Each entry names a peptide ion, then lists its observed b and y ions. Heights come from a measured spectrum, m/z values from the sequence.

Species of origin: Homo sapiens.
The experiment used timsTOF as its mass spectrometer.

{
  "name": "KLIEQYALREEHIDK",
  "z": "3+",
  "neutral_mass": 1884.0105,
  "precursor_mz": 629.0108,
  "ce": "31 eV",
  "m_z": [822.423, 869.960, 878.965, 765.881, 484.313, 612.372, 755.904],
  "abundance": [100, 92, 74, 63, 41, 41, 41],
  "annotation": ["y13++", "b14++", "y14++", "y12++", "b4", "b5", "b12++"]
}

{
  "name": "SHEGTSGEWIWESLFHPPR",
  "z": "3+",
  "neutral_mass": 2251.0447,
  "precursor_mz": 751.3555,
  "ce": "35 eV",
  "m_z": [225.098, 584.799, 785.306, 369.224, 1014.484, 653.352, 506.283, 971.385, 1281.674, 1168.590, 853.468],
  "abundance": [100, 97, 92, 80, 78, 73, 44, 31, 30, 24, 13],
  "annotation": ["b2", "y9++", "b8", "y3", "y17++", "y5", "y4", "b9", "y10", "y9", "y7"]
}

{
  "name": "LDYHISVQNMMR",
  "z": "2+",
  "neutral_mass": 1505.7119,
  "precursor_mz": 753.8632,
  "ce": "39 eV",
  "m_z": [865.402, 529.241, 978.486, 679.301, 642.325, 778.370, 229.118, 1278.608, 828.425, 306.159, 1115.545, 437.200, 551.243, 729.357, 956.484, 1070.526],
  "abundance": [100, 35, 29, 28, 24, 24, 17, 16, 13, 13, 13, 12, 12, 10, 4, 2],
  "annotation": ["y7", "b4", "y8", "y5", "b5", "y6", "b2", "y10", "b7", "y2", "y9", "y3", "y4", "b6", "b8", "b9"]
}

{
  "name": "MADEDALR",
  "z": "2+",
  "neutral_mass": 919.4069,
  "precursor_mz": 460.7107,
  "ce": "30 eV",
  "m_z": [789.374, 718.337, 603.310, 359.240, 318.112, 474.267],
  "abundance": [100, 70, 57, 50, 39, 39],
  "annotation": ["y7", "y6", "y5", "y3", "b3", "y4"]
}

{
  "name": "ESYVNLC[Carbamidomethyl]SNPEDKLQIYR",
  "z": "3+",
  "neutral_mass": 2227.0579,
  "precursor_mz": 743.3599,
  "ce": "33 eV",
  "m_z": [761.870, 875.433, 681.854, 451.266, 1006.499, 217.082, 924.967, 706.341, 638.338, 818.412, 581.317, 1064.573, 1161.626, 692.409, 820.504, 579.325, 380.145, 338.182],
  "abundance": [100, 97, 52, 47, 43, 41, 40, 28, 27, 25, 25, 24, 23, 21, 21, 20, 19, 4],
  "annotation": ["y12++", "y14++", "y11++", "y3", "y16++", "b2", "y15++", "b6", "y10++", "y13++", "y9++", "y8", "y9", "y5", "y6", "y4", "b3", "y2"]
}

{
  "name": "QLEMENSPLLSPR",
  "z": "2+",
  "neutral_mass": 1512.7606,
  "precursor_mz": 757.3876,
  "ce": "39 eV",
  "m_z": [585.372, 1143.583, 769.457, 1012.542, 631.276, 682.425, 883.500],
  "abundance": [100, 64, 60, 57, 56, 54, 38],
  "annotation": ["y5", "y10", "y7", "y9", "b5", "y6", "y8"]
}